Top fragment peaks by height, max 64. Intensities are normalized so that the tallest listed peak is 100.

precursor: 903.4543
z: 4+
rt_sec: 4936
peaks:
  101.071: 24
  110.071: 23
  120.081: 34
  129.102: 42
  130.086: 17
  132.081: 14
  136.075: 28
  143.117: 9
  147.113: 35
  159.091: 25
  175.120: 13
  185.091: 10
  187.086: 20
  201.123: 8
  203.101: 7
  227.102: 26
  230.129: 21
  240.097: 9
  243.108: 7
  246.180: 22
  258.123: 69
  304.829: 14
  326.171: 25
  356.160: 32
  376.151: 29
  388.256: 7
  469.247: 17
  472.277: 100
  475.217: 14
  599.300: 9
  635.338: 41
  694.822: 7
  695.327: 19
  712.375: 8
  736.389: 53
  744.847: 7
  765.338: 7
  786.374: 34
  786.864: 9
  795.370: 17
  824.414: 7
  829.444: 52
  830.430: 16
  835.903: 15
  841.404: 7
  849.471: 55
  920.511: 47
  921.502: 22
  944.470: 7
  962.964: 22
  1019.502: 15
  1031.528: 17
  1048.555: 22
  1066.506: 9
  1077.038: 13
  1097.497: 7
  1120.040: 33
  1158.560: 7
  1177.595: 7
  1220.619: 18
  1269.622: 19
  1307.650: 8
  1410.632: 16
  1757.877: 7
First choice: AWVNQLETQTGEASKLPYDVTTEQALTYPEVK with an M+1 precursor [good]
Mods: none; Chemical formula: C161H249N39O55; Calculated mass: 3608.7886 Da; Share of listed intensity explained: 58%; Bond coverage: 14 of 31; Source protein: Ras GTPase-activating-like protein IQGAP2 (IQGAP2, Q13576); Protein positions: 1010-1041; Neutral mass: 3609.788 Da (M+1 peak)
Peak annotations:
ion	m/z
Q immonium	101.071
y1-H2O	129.102
y1-NH3	130.086
Y immonium	136.075
y1	147.113
W immonium	159.091
internal TT-H2O	185.091
internal VT	201.123
internal TT	203.101
internal PE	227.102
a2	230.129
internal NQ	243.108
y2	246.180
b2	258.123
internal PEV	326.171
internal PYD	376.151
y4	472.277
internal PYDV	475.217
b5	599.300
y5	635.338
b6	712.375
y6	736.389
b7	841.404
y7	849.471
y8	920.511
y9-NH3	1031.528
y9	1048.555
b19++	1066.506
y10	1177.595

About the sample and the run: The sample was taken from Homo sapiens. Sample details: material: liver tissue; method: LC-MS/MS, Q Exactive HF. Enzymatic digestion was performed using trypsin. Fragmented using HCD.